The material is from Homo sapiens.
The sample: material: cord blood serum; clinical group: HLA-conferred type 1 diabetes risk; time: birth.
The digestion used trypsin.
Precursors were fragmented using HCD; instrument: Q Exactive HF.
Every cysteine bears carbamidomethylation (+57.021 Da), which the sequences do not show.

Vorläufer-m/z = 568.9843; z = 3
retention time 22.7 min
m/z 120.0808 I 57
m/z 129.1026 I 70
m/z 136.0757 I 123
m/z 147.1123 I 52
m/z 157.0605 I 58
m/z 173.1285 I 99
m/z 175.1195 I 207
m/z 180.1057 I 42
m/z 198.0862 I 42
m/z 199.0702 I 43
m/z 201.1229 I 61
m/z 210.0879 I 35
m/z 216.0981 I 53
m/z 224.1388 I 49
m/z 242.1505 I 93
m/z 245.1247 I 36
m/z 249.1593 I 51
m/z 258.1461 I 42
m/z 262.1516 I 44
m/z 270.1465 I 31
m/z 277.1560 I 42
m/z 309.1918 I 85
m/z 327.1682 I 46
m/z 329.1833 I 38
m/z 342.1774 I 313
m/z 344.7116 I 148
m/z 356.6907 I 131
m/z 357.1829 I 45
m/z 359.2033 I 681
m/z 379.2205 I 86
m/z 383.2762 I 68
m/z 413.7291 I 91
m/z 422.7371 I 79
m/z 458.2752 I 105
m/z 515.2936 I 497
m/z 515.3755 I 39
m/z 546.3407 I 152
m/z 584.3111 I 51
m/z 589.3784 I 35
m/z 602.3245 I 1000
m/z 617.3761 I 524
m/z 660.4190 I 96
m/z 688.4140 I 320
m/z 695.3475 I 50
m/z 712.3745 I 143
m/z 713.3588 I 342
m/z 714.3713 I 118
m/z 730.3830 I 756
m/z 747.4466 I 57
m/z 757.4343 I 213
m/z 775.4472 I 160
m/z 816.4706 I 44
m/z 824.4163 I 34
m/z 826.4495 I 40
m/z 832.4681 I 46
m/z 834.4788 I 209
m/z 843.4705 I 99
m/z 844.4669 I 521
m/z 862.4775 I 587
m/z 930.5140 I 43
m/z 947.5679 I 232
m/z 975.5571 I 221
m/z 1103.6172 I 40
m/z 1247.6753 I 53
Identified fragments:
- 136.0757: imm. Y
- 173.1285: int SL-CO
- 175.1195: y1
- 180.1057: y3++
- 198.0862: int QS-H2O
- 201.1229: int SL
- 216.0981: int QS
- 242.1505: int LQ
- 245.1247: y2-NH3
- 249.1593: int IY-CO
- 262.1516: y2
- 277.1560: int IY
- 309.1918: b5++
- 329.1833: int SLQ
- 342.1774: y3-NH3
- 344.7116: b6++
- 356.6907: y7-H2O++
- 357.1829: y7-NH3++
- 359.2033: y3
- 379.2205: b7-H2O++
- 383.2762: b3
- 413.7291: y8-NH3++
- 422.7371: b8-H2O++
- 458.2752: y4
- 515.2936: y5
- 546.3407: b4
- 584.3111: y6-H2O
- 589.3784: a5
- 602.3245: y6
- 617.3761: b5
- 660.4190: a6
- 688.4140: b6
- 712.3745: y7-H2O
- 713.3588: y7-NH3
- 730.3830: y7
- 747.4466: a7
- 757.4343: b7-H2O
- 775.4472: b7
- 826.4495: y8-NH3
- 834.4788: a8
- 843.4705: y8
- 844.4669: b8-H2O
- 862.4775: b8
- 947.5679: a9
- 975.5571: b9
- 1103.6172: b10
- 1247.6753: b12
Candidates:
1) RLIYAASSLQSGVPSR: 99%
PTMs: none; Elemental formula: C74H125N23O23; Calculated mass: 1703.9319 Da; Intensity explained: 91%; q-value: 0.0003